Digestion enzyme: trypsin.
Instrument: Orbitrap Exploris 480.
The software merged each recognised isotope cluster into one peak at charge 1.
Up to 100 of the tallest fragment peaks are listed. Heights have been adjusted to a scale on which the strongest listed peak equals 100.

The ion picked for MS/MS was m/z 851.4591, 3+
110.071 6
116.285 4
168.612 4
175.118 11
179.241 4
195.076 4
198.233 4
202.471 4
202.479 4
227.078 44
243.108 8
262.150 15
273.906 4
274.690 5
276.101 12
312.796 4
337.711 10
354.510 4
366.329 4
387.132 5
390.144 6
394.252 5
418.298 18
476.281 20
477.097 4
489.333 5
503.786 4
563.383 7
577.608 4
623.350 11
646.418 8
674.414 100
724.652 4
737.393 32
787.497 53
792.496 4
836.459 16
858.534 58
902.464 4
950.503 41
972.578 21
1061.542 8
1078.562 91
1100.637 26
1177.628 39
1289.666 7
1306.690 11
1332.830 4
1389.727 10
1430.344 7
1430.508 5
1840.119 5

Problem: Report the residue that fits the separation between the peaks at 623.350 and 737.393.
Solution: The interval measures 114.043 and matches asparagine (N), residue mass 114.043.

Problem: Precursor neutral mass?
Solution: By the relation M = (m/z − 1.00728) × 3, M is 2551.355 Da.

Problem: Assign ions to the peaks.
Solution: 175.12 = y(1), 262.15 = y(2), 476.28 = y(4), 623.35 = y(5), 737.39 = y(6), 836.46 = y(7), 950.50 = y(8), 1078.56 = y(9), 1177.63 = y(10), 418.30 = b(1), 489.33 = b(2), 674.41 = b(4), 787.50 = b(5), 858.53 = b(6), 972.58 = b(7), 1100.64 = b(8), 1061.54 = y(9)-NH3, 646.42 = a(4), 243.11 = internal NQ, 276.10 = internal QM(ox), 390.14 = internal NQM(ox)

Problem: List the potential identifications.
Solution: (tmtpro)-LAGQLANQM(ox)QVQNVNFTLSR (99%)

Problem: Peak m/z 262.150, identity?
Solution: m/z 262.150 is y(2): the last 2 residues (SR), charge 1+.

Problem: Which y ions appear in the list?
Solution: y1, y2, y4, y5, y6, y7, y8, y9 and y10.